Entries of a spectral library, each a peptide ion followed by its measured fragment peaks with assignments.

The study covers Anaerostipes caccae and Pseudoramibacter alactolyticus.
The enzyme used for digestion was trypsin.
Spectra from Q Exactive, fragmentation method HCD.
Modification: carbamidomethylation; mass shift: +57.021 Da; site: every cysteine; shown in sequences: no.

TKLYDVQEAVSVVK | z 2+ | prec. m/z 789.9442
110.0711;7
120.0807;11
129.0944;8
129.1023;100 y1-18
130.0861;10 y1-17
136.0759;18 Imm-Y
136.2090;5
140.0597;5
140.1887;5
147.1127;22 y1
155.0810;6
155.1190;6
164.1079;6
175.1180;12
177.1022;7
180.2556;7
185.1290;8
186.1236;8
197.1276;8
200.7272;7
212.1399;11 b2-18
217.0855;7
226.1553;9
228.1349;11 internal-VQ
230.1501;53 b2
242.1490;10
246.1805;20 y2
270.1828;18
325.2231;24 b3-18
329.1482;13 internal-QEA
343.2353;45 b3
419.7153;10
432.2836;18 y4
433.2473;14
621.3301;12 b5
677.3967;11
738.2311;12
739.4156;19 y13^2
780.9005;14
859.4988;21 y8
958.5541;27 y9
970.4523;12
1048.5386;17 b9
1073.5895;43 y10
1124.6392;14
1236.6490;73 y11
1264.1276;11
1333.7201;15 b12
1349.7302;77 y12
Chance of being right: 99%